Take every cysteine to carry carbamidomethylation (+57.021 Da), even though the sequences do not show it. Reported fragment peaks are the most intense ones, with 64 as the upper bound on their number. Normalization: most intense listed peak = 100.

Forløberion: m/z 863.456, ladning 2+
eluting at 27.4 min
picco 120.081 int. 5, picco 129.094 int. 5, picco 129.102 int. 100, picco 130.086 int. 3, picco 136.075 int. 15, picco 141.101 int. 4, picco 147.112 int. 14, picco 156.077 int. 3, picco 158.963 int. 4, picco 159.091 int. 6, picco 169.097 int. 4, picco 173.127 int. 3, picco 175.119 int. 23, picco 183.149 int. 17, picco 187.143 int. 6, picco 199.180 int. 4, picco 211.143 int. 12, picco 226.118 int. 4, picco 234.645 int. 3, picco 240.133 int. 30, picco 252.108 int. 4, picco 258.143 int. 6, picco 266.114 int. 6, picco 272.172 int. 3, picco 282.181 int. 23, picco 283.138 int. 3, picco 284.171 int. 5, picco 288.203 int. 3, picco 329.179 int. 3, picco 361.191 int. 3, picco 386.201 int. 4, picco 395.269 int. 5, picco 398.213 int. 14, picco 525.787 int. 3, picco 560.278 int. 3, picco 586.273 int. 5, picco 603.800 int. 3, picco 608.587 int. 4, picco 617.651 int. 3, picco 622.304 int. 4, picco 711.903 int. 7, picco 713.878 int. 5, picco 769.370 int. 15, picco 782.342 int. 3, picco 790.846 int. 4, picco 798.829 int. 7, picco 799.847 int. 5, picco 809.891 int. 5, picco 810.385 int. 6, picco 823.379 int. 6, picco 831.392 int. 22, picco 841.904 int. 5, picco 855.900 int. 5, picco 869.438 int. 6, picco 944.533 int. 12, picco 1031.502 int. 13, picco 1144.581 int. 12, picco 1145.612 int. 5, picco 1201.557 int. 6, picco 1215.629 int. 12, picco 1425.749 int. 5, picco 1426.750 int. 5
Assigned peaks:
- 120.081: imm. F
- 129.102: y1-H2O
- 130.086: y1-NH3
- 136.075: imm. Y
- 147.112: y1
- 282.181: internal-PLA
- 283.138: b2-H2O
- 284.171: y2
- 398.213: y3
- 622.304: y5
- 769.370: y6
- 1031.502: y8
- 1144.581: y9
- 1215.629: y10
- 1425.749: y12
- 1426.750: y12 13C
Match: [+43.0058]-EKPLALYVFSHNHK (secure, 99%)
Formula: C80H120N22O21; Theoretical neutral mass: 1724.8998 Da; Protein match: Aldehyde dehydrogenase family 3 member A2 (ALDH3A2, P51648); Protein positions: 356-369; Species: Homo sapiens; Measured neutral mass: 1724.897 Da; Residues whose order the peaks leave open: E1-K2, P3-L4, Y7-V8, S10-H11

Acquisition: Sample from Homo sapiens. Sample details: material: lung tissue; clinical group: lung squamous cell carcinoma tumor; method: label-free LC-MS/MS, Q Exactive, basic reversed-phase fractionation; fraction: bRPLC fraction 10. Enzymatic digestion was performed using trypsin. Fragmentation by HCD.